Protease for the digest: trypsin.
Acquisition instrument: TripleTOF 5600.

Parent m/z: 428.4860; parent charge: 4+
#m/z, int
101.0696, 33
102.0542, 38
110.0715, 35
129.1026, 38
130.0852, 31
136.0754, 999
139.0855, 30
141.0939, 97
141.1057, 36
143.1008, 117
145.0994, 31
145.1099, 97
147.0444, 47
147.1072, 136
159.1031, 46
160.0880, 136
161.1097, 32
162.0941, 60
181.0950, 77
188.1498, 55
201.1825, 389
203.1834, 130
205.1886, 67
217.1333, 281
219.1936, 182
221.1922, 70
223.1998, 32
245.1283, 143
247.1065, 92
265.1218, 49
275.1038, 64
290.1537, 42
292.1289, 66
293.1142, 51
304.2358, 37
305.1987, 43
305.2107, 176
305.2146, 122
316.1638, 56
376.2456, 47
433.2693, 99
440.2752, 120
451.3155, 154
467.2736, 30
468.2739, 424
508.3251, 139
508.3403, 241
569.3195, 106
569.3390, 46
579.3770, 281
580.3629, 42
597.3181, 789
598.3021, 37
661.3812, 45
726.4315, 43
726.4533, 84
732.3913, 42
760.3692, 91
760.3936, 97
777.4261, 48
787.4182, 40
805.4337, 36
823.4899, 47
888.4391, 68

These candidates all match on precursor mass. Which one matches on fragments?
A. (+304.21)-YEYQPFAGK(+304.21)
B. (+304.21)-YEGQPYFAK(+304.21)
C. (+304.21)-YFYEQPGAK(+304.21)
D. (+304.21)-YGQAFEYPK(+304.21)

It's A: (+304.21)-YEYQPFAGK(+304.21). The b and y ions that match come to 9 for A, 3 for B, 4 for C and 2 for D.

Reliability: very strong
Marked peaks: 101.0696 -> imm Q, 102.0542 -> imm E, 136.0754 -> imm Y, 217.1333 -> int PF-CO, 245.1283 -> int PF, 275.1038 -> int EY-H2O, 292.1289 -> int YQ, 293.1142 -> int EY, 305.2107 -> cleaved tag, 316.1638 -> int PFA, 440.2752 -> a1, 451.3155 -> y1, 468.2739 -> b1, 508.3403 -> y2, 569.3195 -> a2, 579.3770 -> y3, 597.3181 -> b2, 726.4533 -> y4, 732.3913 -> a3, 760.3936 -> b3, 823.4899 -> y5, 888.4391 -> b4